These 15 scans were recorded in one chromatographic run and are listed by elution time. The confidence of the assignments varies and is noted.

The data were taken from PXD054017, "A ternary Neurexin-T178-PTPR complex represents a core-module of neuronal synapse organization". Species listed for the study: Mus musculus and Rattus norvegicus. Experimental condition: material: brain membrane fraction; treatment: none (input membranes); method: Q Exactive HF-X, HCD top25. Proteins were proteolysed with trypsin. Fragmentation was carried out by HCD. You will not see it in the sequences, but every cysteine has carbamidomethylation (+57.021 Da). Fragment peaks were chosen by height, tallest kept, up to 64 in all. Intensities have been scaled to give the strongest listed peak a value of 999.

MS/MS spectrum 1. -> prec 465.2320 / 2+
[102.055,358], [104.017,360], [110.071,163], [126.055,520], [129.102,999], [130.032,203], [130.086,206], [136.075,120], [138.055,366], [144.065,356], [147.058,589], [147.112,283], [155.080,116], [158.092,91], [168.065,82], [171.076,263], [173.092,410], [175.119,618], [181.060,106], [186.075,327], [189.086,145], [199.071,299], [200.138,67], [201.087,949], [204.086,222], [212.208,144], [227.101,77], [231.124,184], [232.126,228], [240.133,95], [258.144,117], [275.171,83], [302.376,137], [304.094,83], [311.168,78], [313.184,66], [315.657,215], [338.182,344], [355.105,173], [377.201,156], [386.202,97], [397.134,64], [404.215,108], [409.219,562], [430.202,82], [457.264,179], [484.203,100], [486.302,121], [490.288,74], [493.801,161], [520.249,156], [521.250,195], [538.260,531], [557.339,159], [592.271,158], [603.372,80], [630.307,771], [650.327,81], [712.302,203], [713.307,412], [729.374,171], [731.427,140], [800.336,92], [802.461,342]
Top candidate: AEVPEEQK [0.90]
Error: -0.8 ppm; Bonds covered: 5 of 7; Residues whose order the peaks leave open: A1-E2, P4-E5
Fragment ions: 129.102 y1-H2O | 201.087 b2 | 630.307 y5 | 173.092 a2 | 102.055 Imm-E | 147.112 y1 | 315.657 y5²⁺ | 130.086 y1-NH3 | 729.374 y6 | 258.144 y2-NH3 | 404.215 y3 | 484.203 internal-PEEQ | 386.202 y3-H2O | 275.171 y2

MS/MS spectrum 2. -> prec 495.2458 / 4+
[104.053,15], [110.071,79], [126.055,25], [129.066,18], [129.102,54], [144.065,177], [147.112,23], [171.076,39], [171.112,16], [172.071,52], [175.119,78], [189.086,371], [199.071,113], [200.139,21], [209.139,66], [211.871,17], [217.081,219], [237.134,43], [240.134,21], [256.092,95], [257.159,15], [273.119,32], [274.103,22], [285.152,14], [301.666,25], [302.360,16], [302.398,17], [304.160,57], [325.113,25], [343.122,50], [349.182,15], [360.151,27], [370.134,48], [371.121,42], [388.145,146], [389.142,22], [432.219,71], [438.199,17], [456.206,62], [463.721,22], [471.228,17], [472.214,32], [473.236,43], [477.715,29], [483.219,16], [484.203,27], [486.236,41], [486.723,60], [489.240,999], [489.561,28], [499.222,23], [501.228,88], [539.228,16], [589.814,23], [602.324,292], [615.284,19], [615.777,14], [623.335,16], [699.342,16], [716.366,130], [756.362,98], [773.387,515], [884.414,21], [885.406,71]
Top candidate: unassigned

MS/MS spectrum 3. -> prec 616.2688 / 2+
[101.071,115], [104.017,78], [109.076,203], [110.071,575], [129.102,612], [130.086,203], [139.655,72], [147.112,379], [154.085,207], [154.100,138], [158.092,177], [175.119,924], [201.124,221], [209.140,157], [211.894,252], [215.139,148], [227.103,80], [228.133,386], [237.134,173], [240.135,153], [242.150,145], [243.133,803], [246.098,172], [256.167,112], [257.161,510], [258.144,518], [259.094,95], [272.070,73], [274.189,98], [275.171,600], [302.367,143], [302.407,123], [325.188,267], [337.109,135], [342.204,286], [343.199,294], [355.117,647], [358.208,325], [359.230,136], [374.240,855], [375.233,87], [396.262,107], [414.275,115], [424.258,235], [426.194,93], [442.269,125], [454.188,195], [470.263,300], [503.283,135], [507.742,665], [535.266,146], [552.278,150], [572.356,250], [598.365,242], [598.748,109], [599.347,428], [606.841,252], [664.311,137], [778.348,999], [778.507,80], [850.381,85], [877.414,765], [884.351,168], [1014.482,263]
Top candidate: GCHVNECLSR [0.98]
Error: -0.3 ppm; Bonds covered: 7 of 9; Residues whose order the peaks leave open: G1-C2, L8-S9
Fragment ions: 778.348 y6 | 175.119 y1 | 877.414 y7 | 507.742 y8²⁺ | 355.117 b3 | 110.071 Imm-H | 358.208 y3-NH3 | 1014.482 y8 | 454.188 b4 | 158.092 y1-NH3 | 535.266 y4 | 664.311 y5 | 337.109 b3-H2O | 426.194 a4 | 375.233 y3

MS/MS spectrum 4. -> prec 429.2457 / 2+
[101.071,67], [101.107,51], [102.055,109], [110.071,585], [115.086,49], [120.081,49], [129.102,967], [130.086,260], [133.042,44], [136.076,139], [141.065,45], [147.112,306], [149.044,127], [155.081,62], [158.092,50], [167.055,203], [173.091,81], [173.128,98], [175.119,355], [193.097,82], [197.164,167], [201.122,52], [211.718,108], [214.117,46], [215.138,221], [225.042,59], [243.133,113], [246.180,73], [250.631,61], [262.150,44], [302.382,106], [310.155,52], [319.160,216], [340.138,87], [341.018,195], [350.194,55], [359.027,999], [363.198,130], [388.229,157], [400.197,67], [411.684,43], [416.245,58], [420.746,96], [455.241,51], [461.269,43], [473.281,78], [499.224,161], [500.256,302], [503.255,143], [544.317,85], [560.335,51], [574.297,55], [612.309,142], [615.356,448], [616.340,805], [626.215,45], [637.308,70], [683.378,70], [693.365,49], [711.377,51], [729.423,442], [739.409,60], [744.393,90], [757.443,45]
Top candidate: QLLGSPSR [0.90]
Error: +0.2 ppm; Bonds covered: 5 of 7; Residues whose order the peaks leave open: G4-P6
Fragment ions: 616.340 y6 | 729.423 y7 | 175.119 y1 | 503.255 y5 | 101.071 a1 | 158.092 y1-NH3 | 262.150 y2

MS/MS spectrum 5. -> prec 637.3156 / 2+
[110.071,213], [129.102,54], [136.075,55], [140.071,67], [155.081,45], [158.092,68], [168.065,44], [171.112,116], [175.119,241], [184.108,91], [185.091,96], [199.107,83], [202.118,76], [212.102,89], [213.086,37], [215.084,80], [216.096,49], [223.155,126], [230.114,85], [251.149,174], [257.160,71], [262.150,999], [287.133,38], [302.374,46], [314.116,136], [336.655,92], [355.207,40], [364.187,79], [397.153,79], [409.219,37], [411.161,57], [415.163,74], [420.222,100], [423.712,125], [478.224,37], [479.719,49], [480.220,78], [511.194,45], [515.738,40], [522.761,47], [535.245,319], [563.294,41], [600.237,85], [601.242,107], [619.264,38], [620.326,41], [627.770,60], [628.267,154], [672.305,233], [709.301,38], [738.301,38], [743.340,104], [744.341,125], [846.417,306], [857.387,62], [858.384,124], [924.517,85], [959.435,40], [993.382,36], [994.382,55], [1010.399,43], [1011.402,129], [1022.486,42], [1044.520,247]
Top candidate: KSQAWAEGGSPR [0.60] or KNEYLSEFSR isolated at M+1 [0.10]
Fragment ions (first sequence): 175.119 y1 | 858.384 b8 | 199.107 b2-NH3 | 158.092 y1-NH3

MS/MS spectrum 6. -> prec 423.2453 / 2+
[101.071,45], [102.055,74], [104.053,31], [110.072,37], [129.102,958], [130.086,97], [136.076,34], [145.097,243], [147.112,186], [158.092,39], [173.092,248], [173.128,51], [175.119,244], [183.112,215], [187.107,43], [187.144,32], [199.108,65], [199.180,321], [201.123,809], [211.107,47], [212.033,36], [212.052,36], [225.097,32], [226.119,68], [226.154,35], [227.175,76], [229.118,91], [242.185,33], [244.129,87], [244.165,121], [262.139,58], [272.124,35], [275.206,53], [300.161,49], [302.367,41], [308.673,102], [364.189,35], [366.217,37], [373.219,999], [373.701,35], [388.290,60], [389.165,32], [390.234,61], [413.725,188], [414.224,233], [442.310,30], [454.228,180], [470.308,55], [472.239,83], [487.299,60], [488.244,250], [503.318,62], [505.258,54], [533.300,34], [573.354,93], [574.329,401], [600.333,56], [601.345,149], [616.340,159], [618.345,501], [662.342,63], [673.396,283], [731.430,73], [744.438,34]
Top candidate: not identified

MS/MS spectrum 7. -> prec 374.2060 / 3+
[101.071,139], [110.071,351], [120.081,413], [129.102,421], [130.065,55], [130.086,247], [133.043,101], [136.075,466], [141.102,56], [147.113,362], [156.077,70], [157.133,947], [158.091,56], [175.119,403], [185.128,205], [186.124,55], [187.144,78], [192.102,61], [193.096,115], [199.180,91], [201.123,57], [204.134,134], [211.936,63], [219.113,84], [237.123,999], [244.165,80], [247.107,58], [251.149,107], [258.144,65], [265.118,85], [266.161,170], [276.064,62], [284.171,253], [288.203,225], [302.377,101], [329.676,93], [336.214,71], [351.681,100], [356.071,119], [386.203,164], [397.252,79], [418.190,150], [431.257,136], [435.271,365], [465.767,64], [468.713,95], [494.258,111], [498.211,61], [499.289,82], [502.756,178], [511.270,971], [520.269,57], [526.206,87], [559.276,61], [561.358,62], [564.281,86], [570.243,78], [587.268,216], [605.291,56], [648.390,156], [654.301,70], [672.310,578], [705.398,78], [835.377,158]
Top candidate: VCRGNVFLR [0.98]
Error: -0.9 ppm; Bonds covered: 8 of 8; Residues whose order the peaks leave open: none
Fragment ions: 237.123 b4²⁺ | 511.270 y8²⁺ | 120.081 Imm-F | 175.119 y1 | 435.271 y3 | 288.203 y2 | 587.268 b5 | 502.756 y8-NH3²⁺ | 648.390 y5 | 431.257 y7²⁺ | 133.043 Imm-C(cam) | 705.398 y6 | 570.243 b5-NH3 | 559.276 a5 | 158.091 y1-NH3

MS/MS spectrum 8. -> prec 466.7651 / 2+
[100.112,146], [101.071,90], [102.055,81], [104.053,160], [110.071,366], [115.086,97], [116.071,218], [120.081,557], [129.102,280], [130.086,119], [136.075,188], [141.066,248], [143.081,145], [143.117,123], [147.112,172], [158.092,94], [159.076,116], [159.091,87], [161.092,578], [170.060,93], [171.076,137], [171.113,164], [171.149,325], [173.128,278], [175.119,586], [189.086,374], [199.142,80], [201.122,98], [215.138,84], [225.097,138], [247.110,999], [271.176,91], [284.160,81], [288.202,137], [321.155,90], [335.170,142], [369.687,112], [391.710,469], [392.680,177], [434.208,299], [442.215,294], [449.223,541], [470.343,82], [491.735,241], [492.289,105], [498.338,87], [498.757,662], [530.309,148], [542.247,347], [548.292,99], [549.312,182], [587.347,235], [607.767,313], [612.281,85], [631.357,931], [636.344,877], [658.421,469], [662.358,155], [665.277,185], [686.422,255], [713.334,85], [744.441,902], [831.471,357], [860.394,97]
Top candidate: TVTVPM(+15.99)IR [0.90]
Error: -0.5 ppm; Bonds covered: 5 of 7; Residues whose order the peaks leave open: V4-M6
Fragment ions: 631.357 y5 | 175.119 y1 | 831.471 y7 | 173.128 a2 | 104.053 Imm-M | 288.202 y2 | 201.122 b2 | 158.092 y1-NH3 | 271.176 y2-NH3 | 284.160 b3-H2O

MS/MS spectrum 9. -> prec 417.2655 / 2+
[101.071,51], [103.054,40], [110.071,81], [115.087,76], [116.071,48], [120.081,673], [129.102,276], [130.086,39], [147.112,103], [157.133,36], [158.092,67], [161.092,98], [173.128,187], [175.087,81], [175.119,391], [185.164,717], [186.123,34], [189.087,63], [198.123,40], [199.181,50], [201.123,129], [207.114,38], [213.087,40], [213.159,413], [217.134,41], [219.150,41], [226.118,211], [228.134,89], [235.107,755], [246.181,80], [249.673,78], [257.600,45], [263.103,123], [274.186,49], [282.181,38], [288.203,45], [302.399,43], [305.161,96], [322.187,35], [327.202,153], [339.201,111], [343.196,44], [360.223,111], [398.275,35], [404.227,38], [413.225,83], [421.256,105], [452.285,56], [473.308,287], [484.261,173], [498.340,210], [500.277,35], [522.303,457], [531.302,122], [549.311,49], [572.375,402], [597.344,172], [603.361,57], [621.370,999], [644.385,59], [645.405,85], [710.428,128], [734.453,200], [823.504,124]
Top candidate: VLVTVFR [0.98]
Error: -0.8 ppm; Bonds covered: 6 of 6; Residues whose order the peaks leave open: none
Fragment ions: 621.370 y5 | 185.164 a2 | 120.081 Imm-F | 522.303 y4 | 213.159 b2 | 175.119 y1 | 734.453 y6 | 173.128 internal-VT-CO | 201.123 internal-VT | 421.256 y3 | 305.161 y2-NH3 | 158.092 y1-NH3 | 603.361 y5-H2O | 404.227 y3-NH3 | 322.187 y2

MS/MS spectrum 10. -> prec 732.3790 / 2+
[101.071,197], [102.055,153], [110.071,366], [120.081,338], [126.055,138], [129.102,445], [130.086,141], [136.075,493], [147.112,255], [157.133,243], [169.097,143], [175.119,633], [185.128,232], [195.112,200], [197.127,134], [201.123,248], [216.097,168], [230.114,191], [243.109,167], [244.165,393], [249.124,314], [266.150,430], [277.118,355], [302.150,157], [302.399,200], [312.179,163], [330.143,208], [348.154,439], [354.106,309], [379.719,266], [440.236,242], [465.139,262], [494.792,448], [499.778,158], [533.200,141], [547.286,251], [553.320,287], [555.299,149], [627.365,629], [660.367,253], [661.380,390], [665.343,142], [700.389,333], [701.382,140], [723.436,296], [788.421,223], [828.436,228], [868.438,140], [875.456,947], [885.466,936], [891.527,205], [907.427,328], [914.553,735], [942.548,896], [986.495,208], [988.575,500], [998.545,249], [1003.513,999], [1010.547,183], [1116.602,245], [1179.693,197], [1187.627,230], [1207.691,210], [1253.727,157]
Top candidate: EFAIQSQITEAAR [0.98]
Error: +1.3 ppm; Bonds covered: 8 of 12; Residues whose order the peaks leave open: E1-F2, T9-A12
Fragment ions: 1003.513 y9 | 875.456 y8 | 175.119 y1 | 348.154 b3 | 277.118 b2 | 120.081 Imm-F | 249.124 a2 | 660.367 y6 | 547.286 y5 | 1116.602 y10 | 1187.627 y11 | 788.421 y7 | 330.143 b3-H2O | 986.495 y9-NH3 | 101.071 Imm-Q | 102.055 a1

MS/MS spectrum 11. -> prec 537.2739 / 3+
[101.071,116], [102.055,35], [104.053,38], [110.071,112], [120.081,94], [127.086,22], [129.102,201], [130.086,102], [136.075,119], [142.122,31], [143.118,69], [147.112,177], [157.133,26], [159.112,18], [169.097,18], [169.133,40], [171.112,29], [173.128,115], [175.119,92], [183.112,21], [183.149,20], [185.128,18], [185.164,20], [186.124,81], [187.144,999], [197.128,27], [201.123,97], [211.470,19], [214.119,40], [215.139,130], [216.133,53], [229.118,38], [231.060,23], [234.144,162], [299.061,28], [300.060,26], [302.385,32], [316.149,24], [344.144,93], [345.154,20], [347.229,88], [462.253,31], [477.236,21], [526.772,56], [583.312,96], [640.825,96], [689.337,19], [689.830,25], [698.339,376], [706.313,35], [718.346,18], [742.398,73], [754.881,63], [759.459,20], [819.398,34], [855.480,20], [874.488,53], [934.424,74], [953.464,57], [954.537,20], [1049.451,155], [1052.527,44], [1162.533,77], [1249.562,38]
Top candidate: TLDDIVGRYDDLSK [0.99]
Error: +0.2 ppm; Bonds covered: 10 of 13; Residues whose order the peaks leave open: G7-D10
Fragment ions: 187.144 a2 | 698.339 y12²⁺ | 129.102 y1-H2O | 147.112 y1 | 234.144 y2 | 215.139 b2 | 136.075 Imm-Y | 173.128 internal-LS-CO | 130.086 y1-NH3 | 201.123 internal-LS | 640.825 y11²⁺ | 583.312 y10²⁺ | 344.144 internal-LDD | 347.229 y3 | 754.881 y13²⁺ | 953.464 y8 | 526.772 y9²⁺ | 216.133 y2-H2O | 1052.527 y9 | 229.118 internal-LD | 462.253 y4 | 197.128 b2-H2O | 689.830 y12-NH3²⁺ | 316.149 internal-DLS | 231.060 internal-DD | 183.112 internal-LS-H2O | 477.236 y8²⁺ | 689.337 y12-H2O²⁺
Further peaks fit a co-eluting peptide: NVMPTLVIPAHYVR/3 at m/z 537.30, with 175.119 y1 | 214.119 b2 | 345.154 b3 | 742.398 y6 | 855.480 y7 | 954.537 y8

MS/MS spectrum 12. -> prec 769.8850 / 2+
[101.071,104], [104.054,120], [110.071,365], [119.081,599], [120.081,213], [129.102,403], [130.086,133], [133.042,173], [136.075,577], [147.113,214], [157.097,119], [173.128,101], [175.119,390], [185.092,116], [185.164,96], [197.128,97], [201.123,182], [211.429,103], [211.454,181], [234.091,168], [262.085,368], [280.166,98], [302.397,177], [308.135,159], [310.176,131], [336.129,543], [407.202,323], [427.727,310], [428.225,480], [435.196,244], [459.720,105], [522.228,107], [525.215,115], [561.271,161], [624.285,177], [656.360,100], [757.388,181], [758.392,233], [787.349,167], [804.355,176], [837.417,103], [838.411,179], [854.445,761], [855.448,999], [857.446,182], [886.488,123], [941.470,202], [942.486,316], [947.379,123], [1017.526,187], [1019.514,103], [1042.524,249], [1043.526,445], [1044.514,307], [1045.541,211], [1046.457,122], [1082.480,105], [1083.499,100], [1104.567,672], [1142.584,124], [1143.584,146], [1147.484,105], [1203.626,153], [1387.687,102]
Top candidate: (-17.03)-QSHVSMLQEDLLR [0.85]
Error: -0.3 ppm; Bonds covered: 5 of 12; Residues whose order the peaks leave open: Q1-H3, L7-L12
Fragment ions: 1104.567 y9 | 336.129 b3 | 175.119 y1 | 110.071 Imm-H | 407.202 a4 | 435.196 b4 | 1017.526 y8 | 308.135 a3 | 1203.626 y10 | 886.488 y7 | 104.054 Imm-M | 522.228 b5 | 101.071 Imm-Q
Further peaks fit a co-eluting peptide: TCPSISSAISSAVTSPPVGNQSR/3 at m/z 768.38, with 262.085 b2 | 561.271 y5 | 757.388 y7 | 804.355 b8 | 854.445 y8 | 941.470 y9 | 1042.524 y10

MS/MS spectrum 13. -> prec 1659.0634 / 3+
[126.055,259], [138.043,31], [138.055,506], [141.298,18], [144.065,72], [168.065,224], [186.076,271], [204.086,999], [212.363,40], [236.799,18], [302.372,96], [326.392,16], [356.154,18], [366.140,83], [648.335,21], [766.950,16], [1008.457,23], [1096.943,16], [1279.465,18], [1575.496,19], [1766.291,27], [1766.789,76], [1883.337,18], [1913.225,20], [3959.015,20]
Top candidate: unknown

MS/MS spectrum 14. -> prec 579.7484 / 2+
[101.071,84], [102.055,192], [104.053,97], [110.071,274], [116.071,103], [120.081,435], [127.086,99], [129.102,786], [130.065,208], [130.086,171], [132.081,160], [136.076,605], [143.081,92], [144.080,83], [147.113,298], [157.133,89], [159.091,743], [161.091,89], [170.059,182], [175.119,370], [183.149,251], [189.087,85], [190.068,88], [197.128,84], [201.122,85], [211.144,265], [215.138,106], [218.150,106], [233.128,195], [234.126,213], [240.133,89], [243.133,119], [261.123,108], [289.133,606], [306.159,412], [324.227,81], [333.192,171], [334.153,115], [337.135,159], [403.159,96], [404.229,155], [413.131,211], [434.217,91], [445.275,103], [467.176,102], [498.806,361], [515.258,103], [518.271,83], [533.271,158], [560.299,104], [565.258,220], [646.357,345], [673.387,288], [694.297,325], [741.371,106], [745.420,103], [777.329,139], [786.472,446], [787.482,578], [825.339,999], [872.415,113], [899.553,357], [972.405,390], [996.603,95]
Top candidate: WFMEMCVR [0.95]
Error: +0.2 ppm; Bonds covered: 6 of 7; Residues whose order the peaks leave open: C6-V7
Fragment ions: 825.339 y6 | 159.091 Imm-W | 120.081 Imm-F | 306.159 a2 | 972.405 y7 | 175.119 y1 | 694.297 y5 | 565.258 y4 | 102.055 Imm-E | 334.153 b2 | 104.053 Imm-M | 434.217 y3

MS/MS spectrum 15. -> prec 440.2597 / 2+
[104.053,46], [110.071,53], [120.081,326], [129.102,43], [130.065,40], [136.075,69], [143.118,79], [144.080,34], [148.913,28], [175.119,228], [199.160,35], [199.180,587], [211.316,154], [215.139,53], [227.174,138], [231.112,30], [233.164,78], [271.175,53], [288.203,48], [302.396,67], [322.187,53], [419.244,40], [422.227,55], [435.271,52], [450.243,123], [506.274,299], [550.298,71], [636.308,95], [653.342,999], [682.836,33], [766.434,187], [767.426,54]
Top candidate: LLFSMLR [0.98]
Error: +0.1 ppm; Bonds covered: 6 of 6; Residues whose order the peaks leave open: none
Fragment ions: 653.342 y5 | 199.180 a2 | 120.081 Imm-F | 506.274 y4 | 175.119 y1 | 766.434 y6 | 227.174 b2 | 636.308 y5-NH3 | 767.426 y6 M+1 | 271.175 y2-NH3 | 288.203 y2 | 104.053 Imm-M | 419.244 y3